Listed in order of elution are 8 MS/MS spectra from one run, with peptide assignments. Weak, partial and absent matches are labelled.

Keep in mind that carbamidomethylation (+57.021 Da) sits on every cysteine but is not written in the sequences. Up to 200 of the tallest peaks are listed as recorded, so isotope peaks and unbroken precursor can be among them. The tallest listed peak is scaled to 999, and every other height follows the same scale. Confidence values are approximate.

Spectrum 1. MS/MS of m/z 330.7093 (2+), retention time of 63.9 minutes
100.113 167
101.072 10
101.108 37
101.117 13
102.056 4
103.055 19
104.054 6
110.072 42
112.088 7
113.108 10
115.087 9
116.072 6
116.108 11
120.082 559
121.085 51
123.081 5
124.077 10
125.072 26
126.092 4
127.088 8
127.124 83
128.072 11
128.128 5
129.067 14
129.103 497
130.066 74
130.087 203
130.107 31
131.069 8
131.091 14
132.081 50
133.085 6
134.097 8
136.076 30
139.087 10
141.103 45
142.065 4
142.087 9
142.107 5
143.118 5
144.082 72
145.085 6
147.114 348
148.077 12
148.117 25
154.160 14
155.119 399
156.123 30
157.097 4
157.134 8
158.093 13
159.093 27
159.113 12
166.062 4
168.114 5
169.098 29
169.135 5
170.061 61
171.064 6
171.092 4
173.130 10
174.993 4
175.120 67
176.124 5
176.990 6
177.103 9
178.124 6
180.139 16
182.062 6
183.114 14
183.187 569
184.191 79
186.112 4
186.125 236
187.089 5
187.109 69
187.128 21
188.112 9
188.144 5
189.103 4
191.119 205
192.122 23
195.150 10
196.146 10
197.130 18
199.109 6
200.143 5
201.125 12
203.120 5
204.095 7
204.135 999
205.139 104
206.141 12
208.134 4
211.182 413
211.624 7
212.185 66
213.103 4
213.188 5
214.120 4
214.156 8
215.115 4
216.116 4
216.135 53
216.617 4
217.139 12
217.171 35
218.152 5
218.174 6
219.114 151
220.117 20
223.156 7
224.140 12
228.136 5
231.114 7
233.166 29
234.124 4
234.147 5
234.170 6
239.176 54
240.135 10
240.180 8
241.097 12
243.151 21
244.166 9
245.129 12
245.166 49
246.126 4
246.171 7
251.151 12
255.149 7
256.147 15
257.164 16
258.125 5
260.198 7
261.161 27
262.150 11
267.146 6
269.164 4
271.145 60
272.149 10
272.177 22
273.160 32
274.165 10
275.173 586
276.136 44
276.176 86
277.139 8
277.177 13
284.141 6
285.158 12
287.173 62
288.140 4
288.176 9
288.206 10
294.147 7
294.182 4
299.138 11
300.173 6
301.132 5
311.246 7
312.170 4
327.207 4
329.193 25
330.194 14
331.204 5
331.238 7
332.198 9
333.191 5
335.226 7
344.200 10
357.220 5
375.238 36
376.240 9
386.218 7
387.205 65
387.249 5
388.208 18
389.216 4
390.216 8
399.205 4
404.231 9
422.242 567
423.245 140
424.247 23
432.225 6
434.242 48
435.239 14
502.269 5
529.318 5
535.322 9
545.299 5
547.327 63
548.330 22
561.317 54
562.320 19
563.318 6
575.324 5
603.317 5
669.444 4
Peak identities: none made
Interpretation: unknown
Precursor neutral mass: 659.404 Da

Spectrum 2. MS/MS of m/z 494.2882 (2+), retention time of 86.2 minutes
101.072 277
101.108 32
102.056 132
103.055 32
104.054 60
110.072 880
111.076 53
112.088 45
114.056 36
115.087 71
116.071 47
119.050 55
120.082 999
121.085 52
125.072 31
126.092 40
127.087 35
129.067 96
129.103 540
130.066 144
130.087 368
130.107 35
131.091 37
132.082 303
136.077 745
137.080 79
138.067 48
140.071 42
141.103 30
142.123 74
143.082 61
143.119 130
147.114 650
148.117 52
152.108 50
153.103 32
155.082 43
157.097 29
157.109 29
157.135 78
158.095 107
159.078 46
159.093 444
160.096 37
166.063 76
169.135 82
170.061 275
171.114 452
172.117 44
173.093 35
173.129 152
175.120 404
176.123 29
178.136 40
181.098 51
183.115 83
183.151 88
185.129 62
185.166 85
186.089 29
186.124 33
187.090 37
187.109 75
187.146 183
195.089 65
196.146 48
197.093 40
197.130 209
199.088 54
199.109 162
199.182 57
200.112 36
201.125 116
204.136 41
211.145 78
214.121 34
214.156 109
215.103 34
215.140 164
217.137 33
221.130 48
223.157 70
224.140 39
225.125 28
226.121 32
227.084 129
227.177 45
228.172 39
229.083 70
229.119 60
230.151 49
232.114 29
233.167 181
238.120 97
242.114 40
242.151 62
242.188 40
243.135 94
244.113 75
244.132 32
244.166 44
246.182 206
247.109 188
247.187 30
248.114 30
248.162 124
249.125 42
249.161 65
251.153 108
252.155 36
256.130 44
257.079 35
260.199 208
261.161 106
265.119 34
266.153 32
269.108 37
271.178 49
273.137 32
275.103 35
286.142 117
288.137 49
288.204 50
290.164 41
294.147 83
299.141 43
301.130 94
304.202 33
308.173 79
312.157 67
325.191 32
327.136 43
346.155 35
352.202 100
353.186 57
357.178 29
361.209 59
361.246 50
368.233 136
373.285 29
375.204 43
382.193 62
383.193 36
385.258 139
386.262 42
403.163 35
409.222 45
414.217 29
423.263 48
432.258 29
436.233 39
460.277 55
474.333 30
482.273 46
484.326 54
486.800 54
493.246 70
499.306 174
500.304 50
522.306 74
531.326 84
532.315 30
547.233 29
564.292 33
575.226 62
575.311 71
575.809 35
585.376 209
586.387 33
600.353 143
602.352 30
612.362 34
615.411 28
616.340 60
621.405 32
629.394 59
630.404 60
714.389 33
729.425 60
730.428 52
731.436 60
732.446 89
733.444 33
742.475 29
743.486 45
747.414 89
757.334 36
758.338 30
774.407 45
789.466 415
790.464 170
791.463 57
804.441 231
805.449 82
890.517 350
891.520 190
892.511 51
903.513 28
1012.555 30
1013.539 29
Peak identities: none made
Interpretation: unassigned
Precursor neutral mass: 986.562 Da

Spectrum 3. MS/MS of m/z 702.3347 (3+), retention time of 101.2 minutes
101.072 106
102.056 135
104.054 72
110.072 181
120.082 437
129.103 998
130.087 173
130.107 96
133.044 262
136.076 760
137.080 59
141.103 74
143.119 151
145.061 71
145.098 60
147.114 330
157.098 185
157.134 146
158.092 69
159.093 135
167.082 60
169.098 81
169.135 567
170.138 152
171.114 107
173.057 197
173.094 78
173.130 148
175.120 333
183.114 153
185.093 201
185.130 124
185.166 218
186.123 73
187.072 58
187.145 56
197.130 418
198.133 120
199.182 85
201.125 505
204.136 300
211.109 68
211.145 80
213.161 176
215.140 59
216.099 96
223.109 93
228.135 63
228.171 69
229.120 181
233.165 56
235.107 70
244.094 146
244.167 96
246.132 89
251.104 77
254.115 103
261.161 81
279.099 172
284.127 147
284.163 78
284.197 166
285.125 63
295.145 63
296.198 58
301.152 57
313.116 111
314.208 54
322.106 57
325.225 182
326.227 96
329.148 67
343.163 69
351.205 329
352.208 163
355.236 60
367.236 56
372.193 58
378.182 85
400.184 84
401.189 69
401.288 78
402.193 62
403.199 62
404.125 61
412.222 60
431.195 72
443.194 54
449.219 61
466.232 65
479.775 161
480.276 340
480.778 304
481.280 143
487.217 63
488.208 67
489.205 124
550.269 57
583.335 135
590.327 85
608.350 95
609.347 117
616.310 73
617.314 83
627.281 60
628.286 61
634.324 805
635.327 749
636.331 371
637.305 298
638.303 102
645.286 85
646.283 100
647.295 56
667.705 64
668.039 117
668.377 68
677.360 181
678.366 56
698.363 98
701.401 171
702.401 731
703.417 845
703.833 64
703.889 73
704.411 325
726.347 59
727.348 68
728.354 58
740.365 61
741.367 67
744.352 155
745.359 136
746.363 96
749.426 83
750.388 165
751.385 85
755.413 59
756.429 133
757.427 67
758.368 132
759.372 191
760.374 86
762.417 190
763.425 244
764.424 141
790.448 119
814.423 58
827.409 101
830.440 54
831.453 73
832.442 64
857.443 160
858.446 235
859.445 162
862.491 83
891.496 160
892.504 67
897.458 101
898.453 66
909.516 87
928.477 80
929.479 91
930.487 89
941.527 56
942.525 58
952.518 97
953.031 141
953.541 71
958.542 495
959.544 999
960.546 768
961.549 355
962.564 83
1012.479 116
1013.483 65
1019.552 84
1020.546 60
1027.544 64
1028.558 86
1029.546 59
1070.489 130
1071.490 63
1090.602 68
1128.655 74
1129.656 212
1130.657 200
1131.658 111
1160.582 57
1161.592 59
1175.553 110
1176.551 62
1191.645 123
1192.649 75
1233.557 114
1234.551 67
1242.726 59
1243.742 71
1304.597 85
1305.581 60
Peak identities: none made
Interpretation: unassigned
Precursor neutral mass: 2103.982 Da

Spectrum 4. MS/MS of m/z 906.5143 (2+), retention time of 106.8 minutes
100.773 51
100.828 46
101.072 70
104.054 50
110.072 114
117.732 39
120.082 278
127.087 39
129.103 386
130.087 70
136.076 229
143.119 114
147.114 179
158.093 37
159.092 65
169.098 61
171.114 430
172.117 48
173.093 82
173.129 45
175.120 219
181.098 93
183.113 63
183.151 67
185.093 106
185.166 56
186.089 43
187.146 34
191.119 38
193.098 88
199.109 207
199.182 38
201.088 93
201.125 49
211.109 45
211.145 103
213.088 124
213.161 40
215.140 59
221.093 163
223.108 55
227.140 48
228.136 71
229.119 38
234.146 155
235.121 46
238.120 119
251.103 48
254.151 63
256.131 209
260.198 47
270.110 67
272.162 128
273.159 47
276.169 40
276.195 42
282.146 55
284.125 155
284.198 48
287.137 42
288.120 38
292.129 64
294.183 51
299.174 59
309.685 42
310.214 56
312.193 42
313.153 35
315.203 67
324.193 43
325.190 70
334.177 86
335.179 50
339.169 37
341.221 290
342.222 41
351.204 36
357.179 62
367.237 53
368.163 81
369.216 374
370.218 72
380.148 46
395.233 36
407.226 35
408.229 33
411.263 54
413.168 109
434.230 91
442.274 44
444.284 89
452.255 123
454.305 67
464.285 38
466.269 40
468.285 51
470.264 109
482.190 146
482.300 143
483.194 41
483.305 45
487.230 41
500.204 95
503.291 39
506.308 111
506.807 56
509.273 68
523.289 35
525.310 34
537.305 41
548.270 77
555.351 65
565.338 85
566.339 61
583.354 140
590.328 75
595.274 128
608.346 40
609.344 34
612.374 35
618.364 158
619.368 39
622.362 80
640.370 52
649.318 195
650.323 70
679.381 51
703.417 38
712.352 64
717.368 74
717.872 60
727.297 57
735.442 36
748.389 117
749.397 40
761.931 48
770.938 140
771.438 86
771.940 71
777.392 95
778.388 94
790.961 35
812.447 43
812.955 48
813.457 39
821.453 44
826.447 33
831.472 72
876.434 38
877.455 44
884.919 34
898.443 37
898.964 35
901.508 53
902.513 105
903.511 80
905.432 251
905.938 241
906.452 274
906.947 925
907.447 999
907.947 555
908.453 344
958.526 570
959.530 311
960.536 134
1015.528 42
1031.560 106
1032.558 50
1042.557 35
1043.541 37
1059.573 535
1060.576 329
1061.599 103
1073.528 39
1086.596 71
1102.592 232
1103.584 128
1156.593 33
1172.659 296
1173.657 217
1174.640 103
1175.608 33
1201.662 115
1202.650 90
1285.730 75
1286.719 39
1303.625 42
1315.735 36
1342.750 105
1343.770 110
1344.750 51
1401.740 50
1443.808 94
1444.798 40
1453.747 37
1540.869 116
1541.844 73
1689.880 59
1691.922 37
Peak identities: none made
Interpretation: unassigned
Precursor neutral mass: 1811.014 Da

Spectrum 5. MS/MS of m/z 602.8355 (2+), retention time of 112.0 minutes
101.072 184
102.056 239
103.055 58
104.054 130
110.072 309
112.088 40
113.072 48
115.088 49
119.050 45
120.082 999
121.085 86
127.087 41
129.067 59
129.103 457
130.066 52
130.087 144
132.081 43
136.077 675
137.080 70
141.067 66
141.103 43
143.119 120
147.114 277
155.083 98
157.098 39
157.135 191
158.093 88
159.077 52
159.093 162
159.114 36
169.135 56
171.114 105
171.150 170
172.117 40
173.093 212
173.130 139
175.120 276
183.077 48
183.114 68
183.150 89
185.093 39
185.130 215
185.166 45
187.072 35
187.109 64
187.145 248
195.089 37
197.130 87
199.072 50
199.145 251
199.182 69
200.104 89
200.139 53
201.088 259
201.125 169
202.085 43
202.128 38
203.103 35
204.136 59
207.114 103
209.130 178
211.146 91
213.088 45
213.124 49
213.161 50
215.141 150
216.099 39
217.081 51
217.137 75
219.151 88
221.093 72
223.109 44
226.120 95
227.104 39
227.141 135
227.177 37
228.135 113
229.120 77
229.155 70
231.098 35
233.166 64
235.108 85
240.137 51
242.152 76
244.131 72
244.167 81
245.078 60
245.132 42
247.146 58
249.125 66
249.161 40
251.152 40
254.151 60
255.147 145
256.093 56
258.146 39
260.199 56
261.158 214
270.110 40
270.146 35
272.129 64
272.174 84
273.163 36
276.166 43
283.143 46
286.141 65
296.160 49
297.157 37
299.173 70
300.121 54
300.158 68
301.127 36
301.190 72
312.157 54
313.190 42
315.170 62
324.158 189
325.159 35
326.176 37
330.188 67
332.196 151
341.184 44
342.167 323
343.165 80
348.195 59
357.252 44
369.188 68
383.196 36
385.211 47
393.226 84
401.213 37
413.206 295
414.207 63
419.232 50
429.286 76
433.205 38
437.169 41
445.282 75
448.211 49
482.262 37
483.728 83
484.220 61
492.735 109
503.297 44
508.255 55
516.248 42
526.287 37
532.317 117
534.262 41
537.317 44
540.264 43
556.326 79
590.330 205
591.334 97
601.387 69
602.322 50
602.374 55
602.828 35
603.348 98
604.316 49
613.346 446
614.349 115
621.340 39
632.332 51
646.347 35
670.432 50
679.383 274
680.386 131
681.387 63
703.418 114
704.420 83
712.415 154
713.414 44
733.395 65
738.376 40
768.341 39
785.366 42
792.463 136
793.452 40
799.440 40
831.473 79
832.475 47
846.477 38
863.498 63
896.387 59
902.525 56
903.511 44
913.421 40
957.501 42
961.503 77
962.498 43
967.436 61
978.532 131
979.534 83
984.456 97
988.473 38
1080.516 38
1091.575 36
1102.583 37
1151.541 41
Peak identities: none made
Interpretation: unidentified
Precursor neutral mass: 1203.656 Da

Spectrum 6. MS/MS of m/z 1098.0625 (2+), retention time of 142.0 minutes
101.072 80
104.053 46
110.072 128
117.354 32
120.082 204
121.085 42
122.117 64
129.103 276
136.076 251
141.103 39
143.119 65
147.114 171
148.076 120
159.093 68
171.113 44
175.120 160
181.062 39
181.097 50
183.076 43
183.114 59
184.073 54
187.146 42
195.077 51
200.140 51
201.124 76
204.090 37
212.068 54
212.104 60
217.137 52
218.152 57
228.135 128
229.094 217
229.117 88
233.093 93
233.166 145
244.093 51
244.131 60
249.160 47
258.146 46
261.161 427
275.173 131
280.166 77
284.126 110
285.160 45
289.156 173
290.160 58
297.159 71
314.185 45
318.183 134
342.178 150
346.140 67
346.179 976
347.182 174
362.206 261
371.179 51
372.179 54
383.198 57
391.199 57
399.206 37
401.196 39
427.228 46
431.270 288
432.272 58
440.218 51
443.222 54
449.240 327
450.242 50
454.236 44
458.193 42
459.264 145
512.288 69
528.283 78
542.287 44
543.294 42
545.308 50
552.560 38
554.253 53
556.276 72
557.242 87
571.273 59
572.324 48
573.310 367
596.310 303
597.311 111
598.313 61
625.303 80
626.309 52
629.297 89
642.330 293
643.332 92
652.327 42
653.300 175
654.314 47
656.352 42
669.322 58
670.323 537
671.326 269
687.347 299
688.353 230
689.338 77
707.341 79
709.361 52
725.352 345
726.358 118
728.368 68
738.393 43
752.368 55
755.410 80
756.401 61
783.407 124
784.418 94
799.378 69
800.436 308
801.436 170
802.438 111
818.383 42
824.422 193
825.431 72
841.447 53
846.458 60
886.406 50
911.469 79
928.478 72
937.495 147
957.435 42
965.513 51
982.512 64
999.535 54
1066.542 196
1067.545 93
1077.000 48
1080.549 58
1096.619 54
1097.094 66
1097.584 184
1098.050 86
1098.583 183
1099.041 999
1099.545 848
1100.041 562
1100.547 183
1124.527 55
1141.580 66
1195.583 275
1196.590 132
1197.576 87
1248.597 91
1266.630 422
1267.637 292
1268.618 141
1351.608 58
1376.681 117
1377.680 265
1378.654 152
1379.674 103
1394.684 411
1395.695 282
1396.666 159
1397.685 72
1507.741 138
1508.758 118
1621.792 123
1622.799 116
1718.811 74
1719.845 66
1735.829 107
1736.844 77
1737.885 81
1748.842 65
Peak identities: none made
Interpretation: unassigned
Precursor neutral mass: 2194.110 Da

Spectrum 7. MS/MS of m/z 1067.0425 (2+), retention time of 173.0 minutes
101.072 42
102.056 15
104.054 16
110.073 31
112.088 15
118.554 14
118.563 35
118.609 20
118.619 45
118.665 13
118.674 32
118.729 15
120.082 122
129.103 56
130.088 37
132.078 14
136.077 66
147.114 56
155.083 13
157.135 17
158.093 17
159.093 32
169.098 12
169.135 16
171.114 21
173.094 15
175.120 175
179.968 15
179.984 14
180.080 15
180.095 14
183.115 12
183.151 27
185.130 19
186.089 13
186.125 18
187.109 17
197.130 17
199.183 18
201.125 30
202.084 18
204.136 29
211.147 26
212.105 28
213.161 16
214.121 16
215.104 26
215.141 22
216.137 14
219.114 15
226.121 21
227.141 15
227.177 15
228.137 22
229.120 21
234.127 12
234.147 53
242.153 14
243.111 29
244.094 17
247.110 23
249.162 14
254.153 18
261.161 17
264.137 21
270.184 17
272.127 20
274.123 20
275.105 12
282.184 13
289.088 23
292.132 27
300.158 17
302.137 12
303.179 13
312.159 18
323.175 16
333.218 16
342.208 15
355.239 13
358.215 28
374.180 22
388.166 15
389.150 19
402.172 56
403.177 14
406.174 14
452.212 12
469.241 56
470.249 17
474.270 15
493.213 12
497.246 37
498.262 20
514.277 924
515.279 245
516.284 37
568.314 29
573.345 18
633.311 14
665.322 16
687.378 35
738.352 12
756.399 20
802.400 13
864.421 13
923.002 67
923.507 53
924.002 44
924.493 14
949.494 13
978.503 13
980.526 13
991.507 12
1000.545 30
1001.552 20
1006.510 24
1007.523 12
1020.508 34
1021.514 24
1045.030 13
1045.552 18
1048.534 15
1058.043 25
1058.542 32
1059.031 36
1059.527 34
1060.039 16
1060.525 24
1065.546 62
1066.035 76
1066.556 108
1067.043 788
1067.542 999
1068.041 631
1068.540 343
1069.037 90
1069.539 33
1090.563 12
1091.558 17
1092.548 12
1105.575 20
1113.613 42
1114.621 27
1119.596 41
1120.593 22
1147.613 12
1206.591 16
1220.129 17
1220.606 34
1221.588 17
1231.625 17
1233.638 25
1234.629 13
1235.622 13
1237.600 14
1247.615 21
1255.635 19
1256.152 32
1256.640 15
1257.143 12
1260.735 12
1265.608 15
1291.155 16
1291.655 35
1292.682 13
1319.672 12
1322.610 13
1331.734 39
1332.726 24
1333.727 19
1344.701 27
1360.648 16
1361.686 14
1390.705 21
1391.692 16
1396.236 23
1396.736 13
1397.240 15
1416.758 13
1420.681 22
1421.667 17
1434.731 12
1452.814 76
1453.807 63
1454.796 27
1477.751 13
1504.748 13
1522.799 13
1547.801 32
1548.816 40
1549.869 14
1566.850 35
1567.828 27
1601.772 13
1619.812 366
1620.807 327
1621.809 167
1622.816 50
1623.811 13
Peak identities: none made
Interpretation: not identified
Precursor neutral mass: 2132.070 Da

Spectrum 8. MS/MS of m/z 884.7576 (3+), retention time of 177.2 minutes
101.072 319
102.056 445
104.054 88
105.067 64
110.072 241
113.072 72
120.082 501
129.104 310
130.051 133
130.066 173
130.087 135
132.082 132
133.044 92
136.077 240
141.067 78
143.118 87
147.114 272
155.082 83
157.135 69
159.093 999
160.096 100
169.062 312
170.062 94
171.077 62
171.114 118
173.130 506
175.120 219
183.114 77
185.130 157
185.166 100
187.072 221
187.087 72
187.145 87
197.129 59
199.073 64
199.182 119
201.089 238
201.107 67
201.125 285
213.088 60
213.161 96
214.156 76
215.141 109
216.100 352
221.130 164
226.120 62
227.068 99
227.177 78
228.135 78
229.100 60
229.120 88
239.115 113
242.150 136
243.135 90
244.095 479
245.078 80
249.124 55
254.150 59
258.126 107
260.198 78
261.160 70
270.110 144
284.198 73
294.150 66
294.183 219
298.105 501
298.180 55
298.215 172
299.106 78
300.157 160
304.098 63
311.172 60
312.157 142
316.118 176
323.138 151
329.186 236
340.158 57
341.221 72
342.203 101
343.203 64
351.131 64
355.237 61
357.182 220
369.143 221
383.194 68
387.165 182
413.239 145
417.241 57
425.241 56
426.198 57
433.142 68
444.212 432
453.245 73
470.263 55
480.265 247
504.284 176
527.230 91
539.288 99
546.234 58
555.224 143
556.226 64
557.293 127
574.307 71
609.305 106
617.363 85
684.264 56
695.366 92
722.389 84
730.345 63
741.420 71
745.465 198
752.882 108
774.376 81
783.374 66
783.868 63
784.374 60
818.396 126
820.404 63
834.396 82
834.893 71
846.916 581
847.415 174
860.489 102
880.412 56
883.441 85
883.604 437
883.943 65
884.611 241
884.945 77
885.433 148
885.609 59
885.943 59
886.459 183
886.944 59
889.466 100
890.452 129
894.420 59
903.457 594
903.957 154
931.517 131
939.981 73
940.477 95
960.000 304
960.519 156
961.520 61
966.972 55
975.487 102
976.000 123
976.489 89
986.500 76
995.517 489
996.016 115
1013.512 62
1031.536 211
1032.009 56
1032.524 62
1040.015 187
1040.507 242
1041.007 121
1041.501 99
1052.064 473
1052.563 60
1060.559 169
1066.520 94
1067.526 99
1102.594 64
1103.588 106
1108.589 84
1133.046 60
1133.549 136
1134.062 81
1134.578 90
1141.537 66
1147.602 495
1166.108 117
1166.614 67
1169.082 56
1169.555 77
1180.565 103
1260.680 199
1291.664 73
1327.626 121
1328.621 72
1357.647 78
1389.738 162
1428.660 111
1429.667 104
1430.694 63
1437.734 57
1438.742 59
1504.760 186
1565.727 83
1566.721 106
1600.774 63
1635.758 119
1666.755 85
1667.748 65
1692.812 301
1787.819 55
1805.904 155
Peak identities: none made
Interpretation: unassigned
Precursor neutral mass: 2651.251 Da
Some peaks fit a peptide that may have been co-isolated: EGEAWEAVLTHTFNSEQLEWFK/3 at m/z 884.43, with 147.114 -> y1 | 187.072 -> b2 | 294.183 -> y2 | 609.305 -> y4 | 722.389 -> y5 | 1066.520 -> y8 | 1180.565 -> y9 | 1327.626 -> y10

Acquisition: The material is from Candida albicans. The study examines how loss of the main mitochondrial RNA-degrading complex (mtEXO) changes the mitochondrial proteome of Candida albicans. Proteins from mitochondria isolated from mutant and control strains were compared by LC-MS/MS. Sample conditions: material: isolated mitochondria; extract: FASP trypsin digest. The digest was prepared with trypsin. MS/MS on LTQ Orbitrap Elite, fragmentation by HCD.